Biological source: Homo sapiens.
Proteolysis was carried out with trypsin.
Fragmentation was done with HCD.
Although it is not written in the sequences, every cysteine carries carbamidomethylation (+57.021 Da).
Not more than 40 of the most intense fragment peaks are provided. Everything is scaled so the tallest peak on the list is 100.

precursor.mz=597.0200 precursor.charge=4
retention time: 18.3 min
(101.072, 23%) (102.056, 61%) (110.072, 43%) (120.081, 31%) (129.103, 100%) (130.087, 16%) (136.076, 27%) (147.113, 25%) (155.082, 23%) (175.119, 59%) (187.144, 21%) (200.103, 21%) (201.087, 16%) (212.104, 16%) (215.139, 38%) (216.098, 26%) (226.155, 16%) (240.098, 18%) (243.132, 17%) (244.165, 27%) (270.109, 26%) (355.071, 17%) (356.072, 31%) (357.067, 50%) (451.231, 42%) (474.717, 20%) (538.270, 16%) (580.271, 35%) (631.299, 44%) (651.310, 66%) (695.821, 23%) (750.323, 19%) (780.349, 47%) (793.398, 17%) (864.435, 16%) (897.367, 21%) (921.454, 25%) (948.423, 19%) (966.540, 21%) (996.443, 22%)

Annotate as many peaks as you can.
  175.12 y1 +R
  580.27 y4 +EFE
  651.31 y5 +A
  780.35 y6 +E
  243.13 b2 +LE
  451.23 b4 +AH
  793.40 b7 +RGE
  864.44 b8 +A
  921.45 b9 +G
  538.27 b11^2 +PG
  631.30 b13^2 +DA
  695.82 b14^2 +E
  215.14 a2
  155.08 internal GP
  201.09 internal EA
  212.10 internal GPG
  216.10 internal SQ
  270.11 internal PGD
  101.07 Q immonium
  102.06 E immonium
  110.07 H immonium
  120.08 F immonium

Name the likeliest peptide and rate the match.
1) LEAHRGEAGPGDAESQEAEFER - fairly high

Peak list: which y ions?
y1, y4, y5 and y6.